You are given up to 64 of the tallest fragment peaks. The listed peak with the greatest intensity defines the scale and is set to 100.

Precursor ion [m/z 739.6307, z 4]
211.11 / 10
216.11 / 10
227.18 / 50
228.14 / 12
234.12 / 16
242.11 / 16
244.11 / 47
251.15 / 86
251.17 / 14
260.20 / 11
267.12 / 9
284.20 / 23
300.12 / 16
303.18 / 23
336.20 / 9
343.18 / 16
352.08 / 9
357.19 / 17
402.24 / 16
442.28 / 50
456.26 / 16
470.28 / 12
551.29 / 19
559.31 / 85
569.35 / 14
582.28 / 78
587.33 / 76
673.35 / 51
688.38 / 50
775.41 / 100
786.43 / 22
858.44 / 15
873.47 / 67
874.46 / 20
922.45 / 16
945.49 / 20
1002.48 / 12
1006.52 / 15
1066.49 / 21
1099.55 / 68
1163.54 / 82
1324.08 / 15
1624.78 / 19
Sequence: LIGWVGGVTHVIDTGSVTPGSM(ox)STGQVQR
Match confidence: high
Runners-up: none
Formula: C127H207N37O42S; Explained intensity: 63%; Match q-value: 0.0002; Observed mass: 2954.494 Da; Order taken from the database: G6-T18, G20-S21, G25-Q26, Q28-R29
Peak identities: 775.41 -> y7; 1163.54 -> y11; 582.28 -> y11(2+); 587.33 -> y5; 1099.55 -> y11-64; 227.18 -> b2; 688.38 -> y6; 442.28 -> a4; 244.11 -> int GW; 303.18 -> y2; 284.20 -> b3; 1066.49 -> y10; 945.49 -> b19(2+); 357.19 -> int IGW; 343.18 -> int GWV; 242.11 -> int PGS; 922.45 -> y8; 456.26 -> int IGWV; 402.24 -> y3; 858.44 -> y8-64; 569.35 -> b5; 228.14 -> int QV; 470.28 -> b4; 216.11 -> int GW-28

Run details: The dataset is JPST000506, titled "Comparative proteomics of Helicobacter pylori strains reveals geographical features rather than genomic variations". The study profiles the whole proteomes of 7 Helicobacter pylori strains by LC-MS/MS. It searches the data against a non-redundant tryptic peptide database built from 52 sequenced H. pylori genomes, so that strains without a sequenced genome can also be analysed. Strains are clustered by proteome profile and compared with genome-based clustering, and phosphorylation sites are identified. Enzyme used for proteolysis: trypsin.